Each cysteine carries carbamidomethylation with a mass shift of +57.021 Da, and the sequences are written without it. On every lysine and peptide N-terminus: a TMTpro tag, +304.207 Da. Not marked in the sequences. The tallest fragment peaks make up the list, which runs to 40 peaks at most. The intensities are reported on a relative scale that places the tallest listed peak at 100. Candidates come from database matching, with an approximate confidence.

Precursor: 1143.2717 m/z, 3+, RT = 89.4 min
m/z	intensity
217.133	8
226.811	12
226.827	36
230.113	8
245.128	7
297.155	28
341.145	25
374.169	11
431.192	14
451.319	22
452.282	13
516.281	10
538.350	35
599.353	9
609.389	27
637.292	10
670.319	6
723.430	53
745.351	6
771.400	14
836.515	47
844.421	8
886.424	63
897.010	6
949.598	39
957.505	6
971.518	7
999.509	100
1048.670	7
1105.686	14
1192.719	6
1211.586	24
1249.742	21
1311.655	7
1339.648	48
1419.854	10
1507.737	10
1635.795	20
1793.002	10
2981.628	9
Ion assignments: {"y1": 451.319, "y2": 538.350, "y3": 609.389, "y4": 723.430, "y5": 836.515, "y6": 949.598, "y7": 1048.670, "y8": 1105.686, "y9": 1192.719, "y10": 1249.742, "y12": 1419.854, "y15": 1793.002, "y15++": 897.010, "b1": 452.282, "b2": 599.353, "b4": 771.400, "b5": 886.424, "b6": 999.509, "b8": 1211.586, "b9": 1339.648, "b11": 1507.737, "b12": 1635.795, "a6": 971.518, "a9": 1311.655, "internal PF-CO": 217.133, "internal PF": 245.128, "internal QPA": 297.155, "internal PDQ": 341.145, "internal PFE": 374.169, "internal PFEG": 431.192, "internal PDQPAQ": 637.292, "internal PAQPFE": 670.319}
Possible sequences:
1) FFGDDLPDQPAQPFEGLGSGVIINASK (0.99)
Modified residues: only the fixed ones; Molecular formula: C144[13C]14H241N33[15N]4O47; Monoisotopic mass: 3426.7957 Da; Intensity explained: 88%; Cleavages seen: 20 of 26; Stretches of unproven order: G3-D4, P7-D8, P10-A11, P13-E15, G16-L17

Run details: Digestion of the proteins employed trypsin. Tandem mass spectra were obtained on Orbitrap Fusion Lumos.